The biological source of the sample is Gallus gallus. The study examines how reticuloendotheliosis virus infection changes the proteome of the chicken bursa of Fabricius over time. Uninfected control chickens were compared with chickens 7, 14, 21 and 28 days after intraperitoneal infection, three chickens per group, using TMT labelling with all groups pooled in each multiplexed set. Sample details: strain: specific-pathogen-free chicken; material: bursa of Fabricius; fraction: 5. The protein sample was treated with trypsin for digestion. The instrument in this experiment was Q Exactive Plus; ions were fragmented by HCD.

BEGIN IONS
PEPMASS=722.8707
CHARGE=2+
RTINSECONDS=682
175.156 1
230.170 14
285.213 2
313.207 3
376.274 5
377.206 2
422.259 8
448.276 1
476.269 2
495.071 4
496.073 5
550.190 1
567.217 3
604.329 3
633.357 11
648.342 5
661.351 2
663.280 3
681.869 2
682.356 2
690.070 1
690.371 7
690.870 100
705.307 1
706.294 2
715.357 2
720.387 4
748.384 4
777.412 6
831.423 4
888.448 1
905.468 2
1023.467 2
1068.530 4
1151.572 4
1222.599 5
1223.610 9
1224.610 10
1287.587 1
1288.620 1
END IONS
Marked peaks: 376.274 [y_1 +K(+229.16)], 633.357 [y_3 +PC(+57.02)], 720.387 [y_4 +S], 777.412 [y_5 +G], 905.468 [y_6 +Q], 1068.530 [y_7 +Y], 377.206 [b_1 +(+229.16)-M(+15.99)], 888.448 [y_6-NH3], 476.269 [b_2-CH4SO], 604.329 [b_3-CH4SO], 661.351 [b_4-CH4SO], 748.384 [b_5-CH4SO], 690.870 [precursor-CH4SO++], 230.170 [cleaved tag]
Matches:
1) (+229.16)-M(+15.99)YQGSPC(+57.02)K(+229.16) (probable)
Elemental formula: C56[13C]8H103N13[15N]2O18S2
Share of listed intensity explained: 64%
Bonds covered: 6 of 7
Protein match: Carboxypeptidase D (CPD, A0A8V1AK78)
Location: 694-701
Species: Gallus gallus